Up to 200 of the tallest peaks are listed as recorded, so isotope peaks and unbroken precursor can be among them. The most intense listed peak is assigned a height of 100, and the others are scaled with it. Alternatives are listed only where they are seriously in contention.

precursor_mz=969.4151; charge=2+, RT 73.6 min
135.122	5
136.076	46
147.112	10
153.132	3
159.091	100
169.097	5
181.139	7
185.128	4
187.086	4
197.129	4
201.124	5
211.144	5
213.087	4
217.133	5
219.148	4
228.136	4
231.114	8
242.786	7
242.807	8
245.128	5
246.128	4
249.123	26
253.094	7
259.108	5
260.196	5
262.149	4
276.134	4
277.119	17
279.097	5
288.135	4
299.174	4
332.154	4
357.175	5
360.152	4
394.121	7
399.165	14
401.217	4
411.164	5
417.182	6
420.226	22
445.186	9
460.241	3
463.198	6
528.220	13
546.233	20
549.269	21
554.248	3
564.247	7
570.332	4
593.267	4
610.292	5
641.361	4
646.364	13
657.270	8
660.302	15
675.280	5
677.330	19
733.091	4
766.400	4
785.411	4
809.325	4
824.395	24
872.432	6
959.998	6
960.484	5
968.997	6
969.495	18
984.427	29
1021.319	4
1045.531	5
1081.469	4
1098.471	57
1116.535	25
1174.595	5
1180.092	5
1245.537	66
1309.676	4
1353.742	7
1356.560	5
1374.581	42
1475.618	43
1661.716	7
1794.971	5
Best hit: EFWTEFNC[+57.0215]FQEC[+57.0215]LK
Match probability: 99%
Formula: C88H120N20O26S2; Share of listed intensity explained: 60%; Protein: Isoleucine--tRNA ligase, cytoplasmic (IARS1, P41252); Species: Homo sapiens; Neutral mass: 1936.816 Da
Matched peaks: y1 = 147.11, y2 = 260.20, y3 = 420.23, y4 = 549.27, y5 = 677.33, y6 = 824.40, y7 = 984.43, y8 = 1098.47, y9 = 1245.54, y10 = 1374.58, y11 = 1475.62, y12 = 1661.72, b2 = 277.12, b3 = 463.20, b4 = 564.25, y5-NH3 = 660.30, y10-H2O = 1356.56, b2-H2O = 259.11, b3-H2O = 445.19, b4-H2O = 546.23, b5-H2O = 675.28, a2 = 249.12, int FQ = 276.13, int WT = 288.14, Imm-W = 159.09

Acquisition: Sample source (organism): Homo sapiens. Sample conditions: strain: HCA2-hTert; material: primary fibroblasts; genotype: ATG7 knockout; treatment: heavy SILAC labeling (13C6 Arg, 13C6 Lys); time: 6 days of labeling; medium: SILAC MEM with 15% dialyzed FBS; setting: confluent quiescent culture. Tandem mass spectra were obtained by HCD.